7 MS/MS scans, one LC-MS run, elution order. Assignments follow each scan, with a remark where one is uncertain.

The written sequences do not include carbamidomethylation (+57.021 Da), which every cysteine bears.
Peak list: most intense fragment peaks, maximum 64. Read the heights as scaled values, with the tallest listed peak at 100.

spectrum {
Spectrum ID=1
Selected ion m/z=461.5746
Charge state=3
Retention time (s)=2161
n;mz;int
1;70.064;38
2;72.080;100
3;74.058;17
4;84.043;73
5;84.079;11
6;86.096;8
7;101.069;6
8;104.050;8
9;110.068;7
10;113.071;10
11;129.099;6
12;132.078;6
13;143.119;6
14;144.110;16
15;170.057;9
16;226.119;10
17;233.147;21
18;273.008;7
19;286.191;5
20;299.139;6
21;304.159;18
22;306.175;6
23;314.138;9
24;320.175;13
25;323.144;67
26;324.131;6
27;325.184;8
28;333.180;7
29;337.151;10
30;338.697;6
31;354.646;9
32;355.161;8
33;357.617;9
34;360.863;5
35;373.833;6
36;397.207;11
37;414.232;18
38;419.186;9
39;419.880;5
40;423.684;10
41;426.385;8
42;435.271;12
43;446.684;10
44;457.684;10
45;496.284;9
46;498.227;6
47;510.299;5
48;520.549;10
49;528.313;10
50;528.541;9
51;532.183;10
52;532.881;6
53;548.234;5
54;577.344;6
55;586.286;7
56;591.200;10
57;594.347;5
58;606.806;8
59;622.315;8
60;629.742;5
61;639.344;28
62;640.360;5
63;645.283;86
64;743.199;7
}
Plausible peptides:
1. K[Carbamyl]IEPQVPEDER 80%
2. [Carbamyl]-KIEPQVPEDER 5%
3. none of these 15%
Fragment matches under the best match:
y2: 304.159
y3: 419.186
y4: 548.234
y5: 645.283
y5^2+: 323.144
b3: 414.232
b5: 639.344
b5^2+: 320.175
y5-18^2+: 314.138
b3-17: 397.207
b5-17: 622.315
int PQ: 226.119
int PQV: 325.184
int EPQ-18: 337.151
int EPQ: 355.161
imm P: 70.064
imm V: 72.080
imm E-18: 84.043
imm L/I: 86.096

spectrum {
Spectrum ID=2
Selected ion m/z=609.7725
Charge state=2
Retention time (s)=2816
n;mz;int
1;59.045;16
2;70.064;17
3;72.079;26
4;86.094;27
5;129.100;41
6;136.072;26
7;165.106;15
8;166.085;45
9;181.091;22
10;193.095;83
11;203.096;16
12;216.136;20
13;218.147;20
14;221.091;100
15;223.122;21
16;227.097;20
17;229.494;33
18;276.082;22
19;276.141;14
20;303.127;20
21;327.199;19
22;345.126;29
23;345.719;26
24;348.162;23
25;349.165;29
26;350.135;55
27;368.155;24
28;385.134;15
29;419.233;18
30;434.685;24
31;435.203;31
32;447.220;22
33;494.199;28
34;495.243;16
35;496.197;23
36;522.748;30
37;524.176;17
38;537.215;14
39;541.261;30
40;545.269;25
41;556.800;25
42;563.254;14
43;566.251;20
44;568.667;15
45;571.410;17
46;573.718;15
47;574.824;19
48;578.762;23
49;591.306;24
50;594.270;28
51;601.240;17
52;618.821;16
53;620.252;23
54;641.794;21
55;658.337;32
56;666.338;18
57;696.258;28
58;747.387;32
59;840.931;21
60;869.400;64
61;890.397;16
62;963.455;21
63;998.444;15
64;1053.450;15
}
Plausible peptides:
1. GYEPADKEYF 45%
2. none of these 55%
Fragment matches:
y1: 166.085
y7: 869.400
y7^2+: 435.203
y8: 998.444
b2: 221.091
b3: 350.135
b8: 890.397
b9: 1053.450
a2: 193.095
int PADKE: 541.261
imm P: 70.064

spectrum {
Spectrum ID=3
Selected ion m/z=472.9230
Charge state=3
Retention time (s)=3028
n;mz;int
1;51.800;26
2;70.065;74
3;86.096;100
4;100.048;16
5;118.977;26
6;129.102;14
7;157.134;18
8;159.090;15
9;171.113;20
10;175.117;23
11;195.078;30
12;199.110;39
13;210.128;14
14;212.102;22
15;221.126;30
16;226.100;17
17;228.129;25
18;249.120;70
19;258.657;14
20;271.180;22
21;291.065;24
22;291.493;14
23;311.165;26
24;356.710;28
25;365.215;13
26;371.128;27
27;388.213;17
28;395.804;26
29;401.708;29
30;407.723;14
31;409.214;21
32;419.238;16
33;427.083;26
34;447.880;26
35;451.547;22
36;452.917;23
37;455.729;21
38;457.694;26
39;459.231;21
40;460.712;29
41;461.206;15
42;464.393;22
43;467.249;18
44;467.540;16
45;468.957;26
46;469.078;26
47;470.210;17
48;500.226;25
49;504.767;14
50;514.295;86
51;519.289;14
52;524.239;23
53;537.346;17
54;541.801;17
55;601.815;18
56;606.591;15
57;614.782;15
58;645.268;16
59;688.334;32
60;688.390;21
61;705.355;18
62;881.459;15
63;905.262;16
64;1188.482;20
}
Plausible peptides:
1. TFVK[Carbamyl]GEPTPEIR 80%
2. none of these 20%
Fragment matches:
y1: 175.117
y4: 514.295
y6^2+: 356.710
b2: 249.120
b4: 519.289
b6: 705.355
b7^2+: 401.708
y2-17: 271.180
b6-17: 688.334
a2: 221.126
parent-17^3+: 467.249
imm P: 70.065
imm L/I: 86.096

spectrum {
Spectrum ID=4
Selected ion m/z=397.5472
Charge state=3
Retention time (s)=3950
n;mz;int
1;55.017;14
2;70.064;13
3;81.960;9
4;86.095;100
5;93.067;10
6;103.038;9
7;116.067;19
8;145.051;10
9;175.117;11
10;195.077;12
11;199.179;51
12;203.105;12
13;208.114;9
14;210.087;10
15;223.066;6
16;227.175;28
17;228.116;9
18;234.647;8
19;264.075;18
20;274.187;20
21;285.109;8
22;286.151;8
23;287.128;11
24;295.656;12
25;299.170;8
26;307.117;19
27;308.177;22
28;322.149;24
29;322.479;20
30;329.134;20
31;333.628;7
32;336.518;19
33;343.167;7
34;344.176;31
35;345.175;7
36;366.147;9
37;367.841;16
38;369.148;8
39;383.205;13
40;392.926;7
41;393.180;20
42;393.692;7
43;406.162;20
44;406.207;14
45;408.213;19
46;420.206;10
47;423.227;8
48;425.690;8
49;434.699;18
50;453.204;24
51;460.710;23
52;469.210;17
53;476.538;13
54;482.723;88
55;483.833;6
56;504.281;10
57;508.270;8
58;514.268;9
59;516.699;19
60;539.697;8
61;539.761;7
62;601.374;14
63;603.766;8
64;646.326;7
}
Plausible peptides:
1. LLPPLDVTER plus a potassium ion in place of a proton (+37.956 Da), site not determined 75%
2. ILPPLDVTER, carrying a potassium ion in place of a proton (+37.956 Da) at an undetermined site 15%
Fragment matches under the best match:
y1: 175.117
y3^2+: 203.105
y4: 504.281
y5^2+: 329.134
y8^2+: 482.723
b2: 227.175
y2-18: 286.151
y2-17: 287.128
y7-17^2+: 425.690
a2: 199.179
imm P: 70.064
imm L/I: 86.095

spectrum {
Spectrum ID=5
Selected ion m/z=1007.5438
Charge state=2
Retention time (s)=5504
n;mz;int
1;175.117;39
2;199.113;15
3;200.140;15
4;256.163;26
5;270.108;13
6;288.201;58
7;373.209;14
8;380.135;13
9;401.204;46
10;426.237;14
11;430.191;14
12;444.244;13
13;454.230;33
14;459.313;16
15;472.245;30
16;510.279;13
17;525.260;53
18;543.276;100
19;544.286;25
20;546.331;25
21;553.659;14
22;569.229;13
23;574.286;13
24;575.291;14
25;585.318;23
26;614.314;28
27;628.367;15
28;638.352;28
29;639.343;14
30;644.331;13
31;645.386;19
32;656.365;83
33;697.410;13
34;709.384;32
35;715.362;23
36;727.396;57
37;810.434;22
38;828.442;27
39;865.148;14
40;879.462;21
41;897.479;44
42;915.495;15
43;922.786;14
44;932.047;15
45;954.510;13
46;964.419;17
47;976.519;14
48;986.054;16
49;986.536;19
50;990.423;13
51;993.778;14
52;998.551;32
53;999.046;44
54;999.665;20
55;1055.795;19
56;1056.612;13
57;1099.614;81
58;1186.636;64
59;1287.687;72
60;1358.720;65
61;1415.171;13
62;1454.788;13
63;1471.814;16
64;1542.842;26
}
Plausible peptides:
1. ASEIAALATSPDELVSK[Carbamyl]IR 90%
Chemical formula: C86H148N24O31 | Monoisotopic mass: 2013.0742 Da | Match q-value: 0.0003
Fragment matches:
y1: 175.117
y2: 288.201
y4: 546.331
y9: 1099.614
y10: 1186.636
y11: 1287.687
y12: 1358.720
y13: 1471.814
y14: 1542.842
b4: 401.204
b5: 472.245
b6: 543.276
b7: 656.365
b8: 727.396
b9: 828.442
b10: 915.495
y5-17: 628.367
y10-17^2+: 585.318
y13-17: 1454.788
b3-18: 270.108
b5-18: 454.230
b6-18: 525.260
b7-18: 638.352
b8-18: 709.384
b9-18: 810.434
b10-18: 897.479
a4: 373.209
a5: 444.244
parent-18^2+: 998.551
parent-17^2+: 999.046
int IAA: 256.163

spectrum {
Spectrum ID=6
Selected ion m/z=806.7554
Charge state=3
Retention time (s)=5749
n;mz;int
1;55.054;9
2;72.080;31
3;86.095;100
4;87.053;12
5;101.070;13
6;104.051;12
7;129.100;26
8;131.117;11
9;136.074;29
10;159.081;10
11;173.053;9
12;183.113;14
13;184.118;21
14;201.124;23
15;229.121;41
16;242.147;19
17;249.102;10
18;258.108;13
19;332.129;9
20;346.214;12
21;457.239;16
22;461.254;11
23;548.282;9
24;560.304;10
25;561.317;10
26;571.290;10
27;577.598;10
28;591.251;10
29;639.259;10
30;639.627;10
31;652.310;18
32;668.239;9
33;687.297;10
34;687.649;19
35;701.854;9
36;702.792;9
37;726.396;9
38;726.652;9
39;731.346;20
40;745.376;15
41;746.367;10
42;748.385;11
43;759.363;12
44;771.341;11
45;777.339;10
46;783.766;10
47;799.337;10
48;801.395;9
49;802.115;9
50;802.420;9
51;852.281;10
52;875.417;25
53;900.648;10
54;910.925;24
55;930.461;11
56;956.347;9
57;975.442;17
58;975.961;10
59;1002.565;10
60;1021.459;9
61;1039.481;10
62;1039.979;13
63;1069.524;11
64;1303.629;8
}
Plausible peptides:
1. NDKVPGSLDYVDLSLELVDK[Carbamyl]R 30%
2. none of these 70%
Fragment matches:
y2: 346.214
y3: 461.254
y4: 560.304
y8: 1002.565
b4: 457.239
b4^2+: 229.121
b12: 1303.629
b12^2+: 652.310
imm V: 72.080
imm L/I: 86.095
imm Y: 136.074

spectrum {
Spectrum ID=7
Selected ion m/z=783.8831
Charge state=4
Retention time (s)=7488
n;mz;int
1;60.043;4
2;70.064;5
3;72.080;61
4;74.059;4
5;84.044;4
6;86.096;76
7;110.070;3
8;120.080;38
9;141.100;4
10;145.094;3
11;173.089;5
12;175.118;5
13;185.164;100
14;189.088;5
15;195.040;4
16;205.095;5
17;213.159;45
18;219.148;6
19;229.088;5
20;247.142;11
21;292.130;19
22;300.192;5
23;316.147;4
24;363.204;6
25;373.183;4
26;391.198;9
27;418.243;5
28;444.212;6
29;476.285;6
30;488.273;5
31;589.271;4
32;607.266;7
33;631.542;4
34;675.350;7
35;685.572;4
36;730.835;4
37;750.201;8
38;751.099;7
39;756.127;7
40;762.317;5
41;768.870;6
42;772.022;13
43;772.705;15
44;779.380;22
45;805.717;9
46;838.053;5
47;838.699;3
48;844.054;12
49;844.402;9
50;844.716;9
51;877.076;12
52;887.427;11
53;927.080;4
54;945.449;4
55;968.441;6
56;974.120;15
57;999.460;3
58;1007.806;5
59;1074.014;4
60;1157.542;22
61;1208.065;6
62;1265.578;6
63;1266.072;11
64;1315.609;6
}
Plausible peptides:
1. LVSGFVDTPATAAETLVYLATSPDAADVSGR + a calcium ion in place of two protons (+37.947 Da) (site open) 40%
2. none of these 60%
Fragment matches:
y1: 175.118
y4: 418.243
y9: 887.427
y9^2+: 444.212
y23^2+: 1157.542
y24^2+: 1208.065
y25^2+: 1265.578
b2: 213.159
b3: 300.192
a2: 185.164
parent-18^4+: 779.380
int TS: 189.088
int GF: 205.095
int FV-28: 219.148
int FV: 247.142
int SGF: 292.130
int VDT: 316.147
int VSGF: 391.198
imm S: 60.043
imm P: 70.064
imm V: 72.080
imm T: 74.059
imm L/I: 86.096
imm F: 120.080
y25^2+ isotope: 1266.072

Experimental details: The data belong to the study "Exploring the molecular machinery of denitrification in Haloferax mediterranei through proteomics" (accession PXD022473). The sample was sourced from Haloferax mediterranei ATCC 33500. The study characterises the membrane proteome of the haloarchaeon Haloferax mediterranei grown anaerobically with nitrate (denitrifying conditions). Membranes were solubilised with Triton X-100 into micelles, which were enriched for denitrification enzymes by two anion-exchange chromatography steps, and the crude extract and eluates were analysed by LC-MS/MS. Proteolysis was carried out with trypsin. Which fragmentation method? CID.